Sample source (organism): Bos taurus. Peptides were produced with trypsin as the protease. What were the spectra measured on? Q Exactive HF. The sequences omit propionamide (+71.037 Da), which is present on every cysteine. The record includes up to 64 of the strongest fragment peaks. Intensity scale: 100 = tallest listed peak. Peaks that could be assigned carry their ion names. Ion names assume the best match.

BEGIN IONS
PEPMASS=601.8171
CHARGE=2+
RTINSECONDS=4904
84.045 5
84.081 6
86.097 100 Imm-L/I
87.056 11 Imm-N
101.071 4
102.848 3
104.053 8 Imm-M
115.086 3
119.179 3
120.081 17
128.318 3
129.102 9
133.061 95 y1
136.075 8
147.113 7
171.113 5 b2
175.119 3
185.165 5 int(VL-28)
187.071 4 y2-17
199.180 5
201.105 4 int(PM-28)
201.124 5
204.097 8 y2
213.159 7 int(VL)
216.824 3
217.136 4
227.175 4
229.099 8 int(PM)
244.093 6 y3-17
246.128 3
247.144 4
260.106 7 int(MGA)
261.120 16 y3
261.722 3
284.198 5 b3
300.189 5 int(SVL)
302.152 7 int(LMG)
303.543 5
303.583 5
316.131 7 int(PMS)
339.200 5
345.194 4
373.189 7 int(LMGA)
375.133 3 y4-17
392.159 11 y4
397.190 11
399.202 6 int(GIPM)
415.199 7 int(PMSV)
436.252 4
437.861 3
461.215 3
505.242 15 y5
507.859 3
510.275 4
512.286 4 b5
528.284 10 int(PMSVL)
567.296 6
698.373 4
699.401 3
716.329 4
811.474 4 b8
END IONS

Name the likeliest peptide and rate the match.
1) LGIPMSVLMGAN	99%

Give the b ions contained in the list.
b2, b3, b5 and b8.

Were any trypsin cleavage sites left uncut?
No, none.

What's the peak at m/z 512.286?
Peak m/z 512.286 -> b5: the first 5 residues (LGIPM), charge 1+.

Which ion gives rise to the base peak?
At m/z 86.097 the ion is Imm-L/I, which denotes the immonium ion of leucine or isoleucine.